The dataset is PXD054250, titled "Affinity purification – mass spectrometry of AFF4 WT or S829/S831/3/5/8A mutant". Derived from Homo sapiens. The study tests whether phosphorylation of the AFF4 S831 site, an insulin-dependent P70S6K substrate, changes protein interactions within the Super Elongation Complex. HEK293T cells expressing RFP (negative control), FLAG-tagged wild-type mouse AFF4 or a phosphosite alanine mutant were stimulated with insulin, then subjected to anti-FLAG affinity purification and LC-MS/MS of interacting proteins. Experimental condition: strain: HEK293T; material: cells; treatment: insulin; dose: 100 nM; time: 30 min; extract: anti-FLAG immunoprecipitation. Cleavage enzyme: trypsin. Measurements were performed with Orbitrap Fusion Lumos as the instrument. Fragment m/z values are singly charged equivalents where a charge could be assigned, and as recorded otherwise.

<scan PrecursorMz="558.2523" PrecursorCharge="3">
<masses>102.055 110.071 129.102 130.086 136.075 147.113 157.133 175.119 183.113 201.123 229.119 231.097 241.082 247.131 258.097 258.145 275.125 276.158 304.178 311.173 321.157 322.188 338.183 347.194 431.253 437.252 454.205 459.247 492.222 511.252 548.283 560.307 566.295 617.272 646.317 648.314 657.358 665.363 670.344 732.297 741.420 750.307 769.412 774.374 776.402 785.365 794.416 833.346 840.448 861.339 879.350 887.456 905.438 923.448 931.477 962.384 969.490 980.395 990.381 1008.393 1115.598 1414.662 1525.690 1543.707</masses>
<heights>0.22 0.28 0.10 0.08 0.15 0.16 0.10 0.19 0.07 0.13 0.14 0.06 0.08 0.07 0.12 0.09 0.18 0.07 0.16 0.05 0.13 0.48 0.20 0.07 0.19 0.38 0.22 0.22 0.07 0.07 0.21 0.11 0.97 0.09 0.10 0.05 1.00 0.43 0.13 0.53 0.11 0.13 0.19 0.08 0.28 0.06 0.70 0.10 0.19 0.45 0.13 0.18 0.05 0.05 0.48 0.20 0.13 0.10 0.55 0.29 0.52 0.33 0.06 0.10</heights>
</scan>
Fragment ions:
a1	102.055
imm. Y	136.075
y1	175.119
int(EV-CO)	201.123
int(EV)	229.119
a2	231.097
b2-H2O	241.082
y2-NH3	321.157
y2	338.183
y3	437.252
b4-H2O	454.205
int(GRYD)	492.222
y4-H2O	548.283
y4	566.295
b5-H2O	617.272
y5	665.363
b6-H2O	732.297
b6	750.307
y6-H2O	776.402
b7-H2O	861.339
b7	879.350
y7-H2O	905.438
y7	923.448
a8	980.395
b8-H2O	990.381
b8	1008.393
y11	1414.662
y12-H2O	1525.690
y12	1543.707
Suggested sequence: EEGRYDEEVEVYR
Chance of being right: 0.99
Competing matches: none in contention
Mods: none
Chemical formula: C71H105N19O28
Calculated monoisotopic mass: 1671.7376 Da
Precursor mass error: -1.5 ppm
Backbone bonds with an ion: 9 of 12
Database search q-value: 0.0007
Protein: Transmembrane protein 201 (TMEM201, Q5SNT2)
Residues: 142-154
Protein's organism: Homo sapiens
Observed mass: 1671.735 Da
Stretches of unproven order: G3-D6